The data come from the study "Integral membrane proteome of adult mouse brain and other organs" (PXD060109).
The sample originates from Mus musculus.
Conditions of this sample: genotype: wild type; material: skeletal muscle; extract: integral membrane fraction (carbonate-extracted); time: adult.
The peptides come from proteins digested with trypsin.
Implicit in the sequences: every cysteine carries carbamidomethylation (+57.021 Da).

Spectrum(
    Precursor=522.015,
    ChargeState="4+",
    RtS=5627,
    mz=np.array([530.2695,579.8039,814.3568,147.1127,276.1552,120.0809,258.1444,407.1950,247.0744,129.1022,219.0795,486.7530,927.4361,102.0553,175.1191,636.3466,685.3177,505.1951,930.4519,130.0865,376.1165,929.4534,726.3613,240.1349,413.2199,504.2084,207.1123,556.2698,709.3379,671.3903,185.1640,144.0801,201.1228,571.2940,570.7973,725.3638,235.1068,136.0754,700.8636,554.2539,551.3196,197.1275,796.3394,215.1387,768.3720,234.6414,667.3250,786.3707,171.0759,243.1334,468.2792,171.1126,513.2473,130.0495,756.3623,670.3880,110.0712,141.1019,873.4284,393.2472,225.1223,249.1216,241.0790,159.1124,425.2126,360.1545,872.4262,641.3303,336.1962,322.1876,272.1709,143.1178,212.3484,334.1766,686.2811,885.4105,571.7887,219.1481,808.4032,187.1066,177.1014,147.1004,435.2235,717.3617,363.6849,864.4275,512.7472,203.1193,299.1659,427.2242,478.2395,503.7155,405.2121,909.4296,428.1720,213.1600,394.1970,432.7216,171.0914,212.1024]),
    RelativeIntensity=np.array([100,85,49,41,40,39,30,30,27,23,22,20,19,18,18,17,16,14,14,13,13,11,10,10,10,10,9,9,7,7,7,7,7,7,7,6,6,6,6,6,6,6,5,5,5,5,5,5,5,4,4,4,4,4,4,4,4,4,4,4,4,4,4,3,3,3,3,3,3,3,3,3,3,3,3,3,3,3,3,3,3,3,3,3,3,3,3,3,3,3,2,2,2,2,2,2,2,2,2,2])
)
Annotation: y1 +R at 175.1191 | y3 +HR at 468.2792 | y3++ at 234.6414 | y4++ +E at 299.1659 | y5 +E at 726.3613 | y5++ at 363.6849 | y6++ +V at 413.2199 | y7++ +F at 486.7530 | y8++ +S at 530.2695 | y9++ +V at 579.8039 | y10++ +I at 636.3466 | y11++ +E at 700.8636 | y14++ +SEE at 873.4284 | y15++ +N at 930.4519 | b4 at 427.2242 | b5 +E at 556.2698 | b6 +E at 685.3177 | b7 +E at 814.3568 | b8 +I at 927.4361 | y5-NH3 at 709.3379 | y6-NH3 at 808.4032 | y7-NH3++ at 478.2395 | y9-H2O++ at 570.7973 | y9-NH3++ at 571.2940 | y14-H2O++ at 864.4275 | b3-H2O at 322.1876 | b7-H2O at 796.3394 | b8-H2O at 909.4296 | internal VS-CO at 159.1124 | internal IV-CO at 185.1640 | internal VS at 187.1066 | internal SF-CO at 207.1123 | internal PN at 212.1024 | internal IV at 213.1600 | internal EI-CO at 215.1387 | internal EI-H2O at 225.1223 | internal SF at 235.1068 | internal EI at 243.1334 | internal VSF at 334.1766 | immonium E at 102.0553 | immonium H at 110.0712 | immonium F at 120.0809
Top candidate: KPNSEEEIVSFVEEHRR
Confidence: firm, 99%
Share of listed intensity explained: 54% | Bond coverage: 14 of 16 | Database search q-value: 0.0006 | Neutral mass: 2084.031 Da | Cleavage: one end was not made by the enzyme | Order not shown by the fragments: K1-P2, H15-R16